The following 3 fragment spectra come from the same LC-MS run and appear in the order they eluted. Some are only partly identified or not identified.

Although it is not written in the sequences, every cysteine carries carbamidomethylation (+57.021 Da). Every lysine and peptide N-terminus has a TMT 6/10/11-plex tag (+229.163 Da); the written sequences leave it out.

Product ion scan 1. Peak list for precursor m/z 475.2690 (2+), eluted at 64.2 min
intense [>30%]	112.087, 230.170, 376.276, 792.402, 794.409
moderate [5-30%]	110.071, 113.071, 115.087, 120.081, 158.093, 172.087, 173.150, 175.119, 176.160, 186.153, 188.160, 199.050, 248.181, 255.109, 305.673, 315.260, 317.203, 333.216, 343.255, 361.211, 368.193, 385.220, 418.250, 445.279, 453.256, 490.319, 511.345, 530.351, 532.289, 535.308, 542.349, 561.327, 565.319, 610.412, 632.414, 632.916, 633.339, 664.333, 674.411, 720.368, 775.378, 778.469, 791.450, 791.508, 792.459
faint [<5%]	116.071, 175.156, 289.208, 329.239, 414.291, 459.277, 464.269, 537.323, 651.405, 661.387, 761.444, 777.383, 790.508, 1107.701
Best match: not identified

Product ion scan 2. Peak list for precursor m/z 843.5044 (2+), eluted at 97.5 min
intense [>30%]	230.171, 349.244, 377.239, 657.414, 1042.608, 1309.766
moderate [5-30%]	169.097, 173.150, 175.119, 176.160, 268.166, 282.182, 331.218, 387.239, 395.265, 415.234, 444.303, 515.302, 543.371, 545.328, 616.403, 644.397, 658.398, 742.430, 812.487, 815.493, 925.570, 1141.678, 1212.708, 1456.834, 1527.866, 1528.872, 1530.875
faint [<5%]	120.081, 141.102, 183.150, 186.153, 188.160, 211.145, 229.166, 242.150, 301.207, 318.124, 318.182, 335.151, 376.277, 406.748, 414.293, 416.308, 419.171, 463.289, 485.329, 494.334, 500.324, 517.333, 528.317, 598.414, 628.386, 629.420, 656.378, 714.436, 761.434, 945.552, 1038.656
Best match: FPAVPALLVLTCR
Probability correct: 99%
Calculated monoisotopic mass: 1684.9901 Da; Stretches of unproven order: V9-T11
Interpreted peaks: 120.081 imm F; 175.119 y1; 230.171 intact tag; 268.166 int PAV; 282.182 int PAL; 318.124 y2-NH3; 335.151 y2; 349.244 a1; 377.239 b1; 395.265 int PALL; 419.171 y3-NH3; 494.334 int PALLV; 517.333 a3; 545.328 b3; 616.403 a4; 644.397 b4; 761.434 y6; 812.487 b6; 925.570 b7; 945.552 y8; 1038.656 b8; 1042.608 y9; 1141.678 y10; 1212.708 y11; 1309.766 y12

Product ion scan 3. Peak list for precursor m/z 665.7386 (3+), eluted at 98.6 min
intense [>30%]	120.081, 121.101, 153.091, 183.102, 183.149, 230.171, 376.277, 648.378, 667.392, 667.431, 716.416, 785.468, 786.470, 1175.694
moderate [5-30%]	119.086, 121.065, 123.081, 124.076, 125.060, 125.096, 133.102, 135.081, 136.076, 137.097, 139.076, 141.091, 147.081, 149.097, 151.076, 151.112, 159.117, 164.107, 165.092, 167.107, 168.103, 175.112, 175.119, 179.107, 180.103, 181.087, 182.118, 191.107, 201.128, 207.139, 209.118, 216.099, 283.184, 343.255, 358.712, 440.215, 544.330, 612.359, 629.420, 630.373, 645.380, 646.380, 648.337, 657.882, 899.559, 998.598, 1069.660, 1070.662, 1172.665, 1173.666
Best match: no peptide assigned

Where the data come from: Taxon: Synechococcus elongatus PCC 7942 = FACHB-805. Sample details: strain: PCC 7942; time: dusk; extract: soluble supernatant fraction. Protease for the digest: trypsin. MS instrument: Orbitrap Fusion Lumos | fragmentation: HCD.